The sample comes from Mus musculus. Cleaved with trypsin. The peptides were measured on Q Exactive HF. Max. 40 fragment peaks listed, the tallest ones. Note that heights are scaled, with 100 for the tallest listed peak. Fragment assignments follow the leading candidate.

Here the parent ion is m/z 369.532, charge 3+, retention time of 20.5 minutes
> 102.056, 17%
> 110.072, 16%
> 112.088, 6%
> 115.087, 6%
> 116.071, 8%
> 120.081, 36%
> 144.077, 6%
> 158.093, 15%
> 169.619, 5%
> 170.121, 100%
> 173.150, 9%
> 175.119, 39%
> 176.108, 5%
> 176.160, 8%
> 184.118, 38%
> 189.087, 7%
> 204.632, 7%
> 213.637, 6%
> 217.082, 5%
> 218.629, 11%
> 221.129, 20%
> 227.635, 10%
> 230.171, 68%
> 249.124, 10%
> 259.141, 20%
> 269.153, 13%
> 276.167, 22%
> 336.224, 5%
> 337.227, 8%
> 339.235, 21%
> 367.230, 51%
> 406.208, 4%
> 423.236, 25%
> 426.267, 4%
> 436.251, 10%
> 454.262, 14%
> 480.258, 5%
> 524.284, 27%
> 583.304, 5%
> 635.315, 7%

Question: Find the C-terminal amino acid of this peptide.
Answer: Arginine (R).

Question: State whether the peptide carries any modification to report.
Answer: Yes, record a TMT 6/10/11-plex tag on the N-terminus.

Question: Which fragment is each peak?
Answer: 175.12 [y1 +R]; 276.17 [y2 +T]; 423.24 [y3 +F]; 524.28 [y4 +T]; 367.23 [b1 +(+229.16)-H]; 184.12 [b1^2+]; 454.26 [b2 +S]; 227.64 [b2^2+]; 583.30 [b3 +E]; 158.09 [y1-17]; 259.14 [y2-17]; 406.21 [y3-17]; 635.32 [y5-18]; 436.25 [b2-18]; 218.63 [b2-18^2+]; 339.24 [a1]; 426.27 [a2]; 189.09 [internal SE-28]; 217.08 [internal SE]; 221.13 [internal TF-28]; 249.12 [internal TF]; 102.06 [imm(E)]; 110.07 [imm(H)]; 112.09 [imm(R-17)]; 120.08 [imm(F)]; 230.17 [intact tag]

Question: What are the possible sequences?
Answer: {"(+229.16)-HSETFTR": 0.99}

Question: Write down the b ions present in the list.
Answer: b1, b2 and b3.

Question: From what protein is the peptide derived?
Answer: COP9 signalosome complex subunit 3 (Cops3, O88543), residues 282 to 288; it is shared, with other genes numbering 1.

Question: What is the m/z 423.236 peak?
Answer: The identity of the m/z 423.236 peak is y3: the last 3 residues (FTR), charge 1+.

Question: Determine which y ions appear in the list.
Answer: y1, y2, y3 and y4.